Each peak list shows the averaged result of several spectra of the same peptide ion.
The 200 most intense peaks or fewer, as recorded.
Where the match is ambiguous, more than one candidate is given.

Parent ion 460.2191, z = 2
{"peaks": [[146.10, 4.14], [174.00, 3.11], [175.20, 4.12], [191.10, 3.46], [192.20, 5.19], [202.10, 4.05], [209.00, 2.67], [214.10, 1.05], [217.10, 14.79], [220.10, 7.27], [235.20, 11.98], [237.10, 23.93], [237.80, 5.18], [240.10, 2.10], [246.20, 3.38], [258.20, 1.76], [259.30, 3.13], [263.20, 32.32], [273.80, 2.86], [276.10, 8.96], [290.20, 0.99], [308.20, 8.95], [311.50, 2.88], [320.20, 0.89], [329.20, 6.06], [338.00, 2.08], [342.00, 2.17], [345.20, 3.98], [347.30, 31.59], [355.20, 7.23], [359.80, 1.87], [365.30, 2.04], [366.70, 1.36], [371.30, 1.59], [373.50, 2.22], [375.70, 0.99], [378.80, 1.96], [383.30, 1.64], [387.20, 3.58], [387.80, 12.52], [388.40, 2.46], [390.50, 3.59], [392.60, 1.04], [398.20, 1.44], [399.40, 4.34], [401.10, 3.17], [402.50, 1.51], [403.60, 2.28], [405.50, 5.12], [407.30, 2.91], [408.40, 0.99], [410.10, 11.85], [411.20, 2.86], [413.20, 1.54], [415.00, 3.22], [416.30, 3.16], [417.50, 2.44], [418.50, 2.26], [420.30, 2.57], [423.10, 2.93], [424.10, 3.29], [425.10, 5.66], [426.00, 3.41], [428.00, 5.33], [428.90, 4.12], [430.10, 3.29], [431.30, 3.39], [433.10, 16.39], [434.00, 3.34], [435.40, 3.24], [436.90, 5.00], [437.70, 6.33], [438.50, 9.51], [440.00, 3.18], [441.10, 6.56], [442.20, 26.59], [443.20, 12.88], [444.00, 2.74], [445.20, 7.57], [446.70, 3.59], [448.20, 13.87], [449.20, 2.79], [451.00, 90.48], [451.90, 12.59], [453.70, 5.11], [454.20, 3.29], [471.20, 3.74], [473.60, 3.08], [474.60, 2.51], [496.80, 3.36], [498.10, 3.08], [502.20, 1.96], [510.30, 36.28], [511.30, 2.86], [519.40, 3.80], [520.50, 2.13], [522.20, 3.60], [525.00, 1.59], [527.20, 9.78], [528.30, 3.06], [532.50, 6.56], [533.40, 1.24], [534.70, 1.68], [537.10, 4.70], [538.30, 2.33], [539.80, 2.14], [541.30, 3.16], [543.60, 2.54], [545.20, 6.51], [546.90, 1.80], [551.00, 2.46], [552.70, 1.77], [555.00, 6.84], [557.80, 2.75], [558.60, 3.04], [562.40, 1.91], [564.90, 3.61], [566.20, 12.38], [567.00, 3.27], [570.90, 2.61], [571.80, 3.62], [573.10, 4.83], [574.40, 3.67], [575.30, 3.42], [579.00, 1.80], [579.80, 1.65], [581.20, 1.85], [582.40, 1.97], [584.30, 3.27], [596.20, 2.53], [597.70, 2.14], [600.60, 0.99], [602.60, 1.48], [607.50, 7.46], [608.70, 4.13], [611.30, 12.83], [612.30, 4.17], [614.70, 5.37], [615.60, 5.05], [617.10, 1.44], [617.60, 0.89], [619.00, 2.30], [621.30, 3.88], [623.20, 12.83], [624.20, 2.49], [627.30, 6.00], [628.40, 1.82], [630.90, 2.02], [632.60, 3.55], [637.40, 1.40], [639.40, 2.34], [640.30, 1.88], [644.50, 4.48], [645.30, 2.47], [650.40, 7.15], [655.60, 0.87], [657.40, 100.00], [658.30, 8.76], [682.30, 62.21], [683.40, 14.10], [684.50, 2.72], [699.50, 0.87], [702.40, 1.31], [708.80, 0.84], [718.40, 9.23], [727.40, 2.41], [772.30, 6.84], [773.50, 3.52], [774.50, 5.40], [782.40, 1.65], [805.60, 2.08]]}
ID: FDFYATR, 99%
Monoisotopic mass: 918.4236 Da
Explained intensity: 32%
Backbone bonds with an ion: 5 of 6
Source protein: Uncharacterized protein C2F7.07c (SPAC2F7.07c, Q09698)
Protein positions: 548-554
Protein's organism: Schizosaccharomyces pombe
Residues the ladder does not order: F1-D2
Labelled peaks: y1 at 175.20; a2 at 235.20; b2 at 263.20; y2 at 276.10; y3 at 347.30; b3 at 410.10; b3 iso1 at 411.20; precursor-18^2 at 451.00; y4 at 510.30; y4 iso1 at 511.30; y5 at 657.40; y5 iso1 at 658.30

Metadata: Sample organism: Schizosaccharomyces pombe. How were the ions fragmented? By CID. MS2 resolution: low (0.5 m/z tolerance).